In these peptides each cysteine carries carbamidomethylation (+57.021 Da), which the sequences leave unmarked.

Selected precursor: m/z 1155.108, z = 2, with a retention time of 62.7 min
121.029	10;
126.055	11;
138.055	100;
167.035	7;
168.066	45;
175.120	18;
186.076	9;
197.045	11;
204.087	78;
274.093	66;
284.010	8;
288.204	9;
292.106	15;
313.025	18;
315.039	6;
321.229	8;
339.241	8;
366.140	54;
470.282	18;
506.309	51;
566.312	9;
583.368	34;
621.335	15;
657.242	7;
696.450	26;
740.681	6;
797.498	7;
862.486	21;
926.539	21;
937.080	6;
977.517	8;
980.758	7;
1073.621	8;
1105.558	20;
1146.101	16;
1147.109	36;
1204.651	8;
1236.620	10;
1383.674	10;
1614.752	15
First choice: KPIMIITEFMENGALDAFLR
Probability correct: 99%
Also possible: none
Chemical formula: C105H169N25O29S2 | Calculated monoisotopic mass: 2308.1959 Da | Explained intensity: 36% | Bond coverage: 13 of 19 | From protein: Ephrin type-A receptor 1 (EPHA1, P21709) | Protein positions: 696-715 | Order not fixed by the main ion series: K1-I3, E11-N12, G13-L15, A17-F18
Peak identities: y4+ (506.309), b5+ (583.368), b6+ (696.450), b8+ (926.539), y8+ (862.486), y10+ (1105.558), y1+ (175.120), b4+ (470.282), parent-H2O++ (1146.101), y5+ (621.335), y12+ (1383.674), y11+ (1236.620), y2+ (288.204), b3-H2O+ (321.229), b3+ (339.241), b10+ (1204.651), b9+ (1073.621), b7+ (797.498)

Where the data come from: Species: Homo sapiens. Protease for the digest: trypsin. Precursor fragmentation: HCD.